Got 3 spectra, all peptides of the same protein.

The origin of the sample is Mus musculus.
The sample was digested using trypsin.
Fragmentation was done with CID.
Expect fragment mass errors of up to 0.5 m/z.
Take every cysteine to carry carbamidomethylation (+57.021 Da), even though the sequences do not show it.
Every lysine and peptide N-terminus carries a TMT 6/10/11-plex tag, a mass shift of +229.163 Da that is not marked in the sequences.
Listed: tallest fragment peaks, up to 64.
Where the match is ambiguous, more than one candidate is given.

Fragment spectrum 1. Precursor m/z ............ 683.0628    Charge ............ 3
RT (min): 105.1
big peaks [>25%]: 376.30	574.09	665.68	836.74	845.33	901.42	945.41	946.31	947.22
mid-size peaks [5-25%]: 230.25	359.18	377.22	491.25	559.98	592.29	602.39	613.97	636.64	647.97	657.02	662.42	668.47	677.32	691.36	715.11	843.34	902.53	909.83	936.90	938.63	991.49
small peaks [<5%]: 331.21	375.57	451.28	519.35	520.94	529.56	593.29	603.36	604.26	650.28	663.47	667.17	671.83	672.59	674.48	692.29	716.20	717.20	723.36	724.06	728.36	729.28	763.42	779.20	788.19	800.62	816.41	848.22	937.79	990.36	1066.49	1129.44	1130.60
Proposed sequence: EGWLQFRPLVTDK
How sure: 99%
Identified fragments: y1 at 376.30, y2 at 491.25, y3 at 592.29, y4 at 691.36, y6 at 901.42, y6^2+ at 451.28, y10^2+ at 723.36, y11^2+ at 816.41, y12^2+ at 845.33, b3 at 602.39, b5 at 843.34, b6 at 990.36, b10^2+ at 728.36, b12^2+ at 836.74, a1 at 331.21, b7^2+ or a3 at 574.09, b4 or y10-17^2+ at 715.11, precursor-18^3+ at 677.32, y1 M+1 at 377.22, y3 M+1 at 593.29, b3 M+1 at 603.36, y4 M+1 at 692.29, y6 M+1 at 902.53

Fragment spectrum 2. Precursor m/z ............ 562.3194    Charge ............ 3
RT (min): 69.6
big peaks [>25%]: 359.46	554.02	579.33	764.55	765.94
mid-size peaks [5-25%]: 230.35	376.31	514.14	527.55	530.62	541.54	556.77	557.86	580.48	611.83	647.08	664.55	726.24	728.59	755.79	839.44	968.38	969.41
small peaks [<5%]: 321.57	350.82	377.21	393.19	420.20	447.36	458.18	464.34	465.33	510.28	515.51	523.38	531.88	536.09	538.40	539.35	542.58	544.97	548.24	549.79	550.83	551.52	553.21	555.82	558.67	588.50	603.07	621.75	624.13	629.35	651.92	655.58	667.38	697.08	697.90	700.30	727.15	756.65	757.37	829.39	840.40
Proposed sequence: YADFIEANRK
How sure: 99%
Identified fragments: y1 at 376.31, y4^2+ at 359.46, y7^2+ at 554.02, b1 at 393.19, b3 at 579.33, b4 at 726.24, b5 at 839.44, b5^2+ at 420.20, b6 at 968.38, y3-17 at 629.35, y1 M+1 at 377.21, b3 M+1 at 580.48, b4 M+1 at 727.15, b5 M+1 at 840.40, b6 M+1 at 969.41

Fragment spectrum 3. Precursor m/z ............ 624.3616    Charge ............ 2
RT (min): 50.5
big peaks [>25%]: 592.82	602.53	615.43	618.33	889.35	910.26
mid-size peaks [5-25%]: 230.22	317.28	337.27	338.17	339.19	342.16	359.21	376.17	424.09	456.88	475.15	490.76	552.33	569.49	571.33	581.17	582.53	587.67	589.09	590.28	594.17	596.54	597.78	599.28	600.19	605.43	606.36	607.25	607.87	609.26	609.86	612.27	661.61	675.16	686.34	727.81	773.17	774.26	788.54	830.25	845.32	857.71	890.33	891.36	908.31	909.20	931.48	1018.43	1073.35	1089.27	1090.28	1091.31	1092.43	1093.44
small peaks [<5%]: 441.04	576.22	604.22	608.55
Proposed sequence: STGSLLTPSR
How sure: 99%
Identified fragments: y3 at 359.21, y6 at 686.34, y7 at 773.17, y8 at 830.25, y9 at 931.48, b3 at 475.15, b5 at 675.16, b6 at 788.54, b7 at 889.35, b9 at 1073.35, precursor-18^2+ at 615.43, b7 M+1 at 890.33

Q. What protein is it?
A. Rho GTPase-activating protein 21 (Arhgap21, Q6DFV3).